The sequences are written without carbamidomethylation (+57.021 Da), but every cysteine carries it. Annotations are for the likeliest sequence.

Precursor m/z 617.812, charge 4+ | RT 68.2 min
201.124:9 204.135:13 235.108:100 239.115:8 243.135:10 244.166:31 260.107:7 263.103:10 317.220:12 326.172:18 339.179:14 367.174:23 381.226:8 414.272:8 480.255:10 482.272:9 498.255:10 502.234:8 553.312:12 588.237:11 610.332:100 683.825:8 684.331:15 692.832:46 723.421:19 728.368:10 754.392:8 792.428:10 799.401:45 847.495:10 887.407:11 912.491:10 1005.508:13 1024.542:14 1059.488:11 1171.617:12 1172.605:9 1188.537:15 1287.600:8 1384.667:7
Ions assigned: 244.17 y2 +PK | 381.23 y3 +H | 482.27 y4 +T | 553.31 y5 +A | 610.33 y6 +G | 723.42 y7 +I | 1024.54 y10 +SDV | 1171.62 y11 +F | 1005.51 y18++ | 263.10 b2 +DF | 235.11 a2 | 239.12 int TH | 326.17 int PVE | 367.17 int GATH | 498.26 int PVETA
Best hit: DFPVETAWLTHFSDVIGATHPK
Assignment confidence: 90%
Calculated mass: 2467.2172 Da
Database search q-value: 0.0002
Protein's organism: Galleria mellonella
Order not shown by the fragments: D1-F2, P3-V4, E5-H11, S13-V15, P21-K22

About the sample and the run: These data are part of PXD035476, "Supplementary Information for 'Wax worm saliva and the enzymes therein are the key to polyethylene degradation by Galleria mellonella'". The sample under study is from Galleria mellonella. Sample conditions: material: saliva; time: larva; medium: beeswax. The enzyme used for digestion was trypsin. Acquisition instrument: Q Exactive HF.